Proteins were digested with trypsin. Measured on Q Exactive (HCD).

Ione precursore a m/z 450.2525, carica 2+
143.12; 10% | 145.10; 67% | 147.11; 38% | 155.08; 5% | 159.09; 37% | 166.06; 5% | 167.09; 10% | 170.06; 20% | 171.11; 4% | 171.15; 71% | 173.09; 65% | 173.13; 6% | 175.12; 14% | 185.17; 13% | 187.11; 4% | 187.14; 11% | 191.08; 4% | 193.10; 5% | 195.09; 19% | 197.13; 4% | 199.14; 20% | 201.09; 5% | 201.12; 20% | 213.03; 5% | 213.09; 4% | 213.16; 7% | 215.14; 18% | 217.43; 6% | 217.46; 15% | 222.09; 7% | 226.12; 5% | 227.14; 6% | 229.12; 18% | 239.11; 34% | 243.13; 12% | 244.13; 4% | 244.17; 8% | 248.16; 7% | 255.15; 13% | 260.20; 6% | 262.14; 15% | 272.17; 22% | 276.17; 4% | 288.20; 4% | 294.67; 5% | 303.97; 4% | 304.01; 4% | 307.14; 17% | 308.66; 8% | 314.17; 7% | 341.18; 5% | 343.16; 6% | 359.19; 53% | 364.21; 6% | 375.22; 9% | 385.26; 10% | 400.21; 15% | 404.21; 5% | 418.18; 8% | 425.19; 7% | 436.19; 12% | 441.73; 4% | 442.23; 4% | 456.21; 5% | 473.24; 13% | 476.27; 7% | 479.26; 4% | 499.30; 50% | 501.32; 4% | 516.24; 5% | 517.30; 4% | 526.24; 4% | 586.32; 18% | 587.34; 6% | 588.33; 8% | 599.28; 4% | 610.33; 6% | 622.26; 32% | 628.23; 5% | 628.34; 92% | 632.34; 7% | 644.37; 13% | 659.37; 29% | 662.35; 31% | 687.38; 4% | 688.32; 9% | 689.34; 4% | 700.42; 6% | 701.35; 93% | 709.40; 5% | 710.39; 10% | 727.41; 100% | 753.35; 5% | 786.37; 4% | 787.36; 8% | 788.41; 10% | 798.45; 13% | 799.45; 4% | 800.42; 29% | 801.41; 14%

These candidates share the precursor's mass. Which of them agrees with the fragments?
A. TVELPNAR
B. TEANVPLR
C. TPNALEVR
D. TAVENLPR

Choice D, TAVENLPR. How many b and y ions does each candidate match? 3 for A, 4 for B, 2 for C and 8 for D.

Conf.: high
Peak assignments: 727.41 [y6], 145.10 [a2], 173.09 [b2], 499.30 [y4], 272.17 [y2], 175.12 [y1], 798.45 [y7], 255.15 [y2-NH3], 385.26 [y3], 710.39 [y6-NH3], 244.17 [a3], 610.33 [b6-H2O], 364.21 [y6(2+)], 343.16 [internal-VEN], 155.08 [b2-H2O], 709.40 [y6-H2O]
Likely also present: THWTLDK, 2+, precursor 450.73. Ions: 147.11 [y1], 239.11 [b2], 262.14 [y2], 375.22 [y3], 425.19 [b3], 476.27 [y4], 526.24 [b4], 662.35 [y5]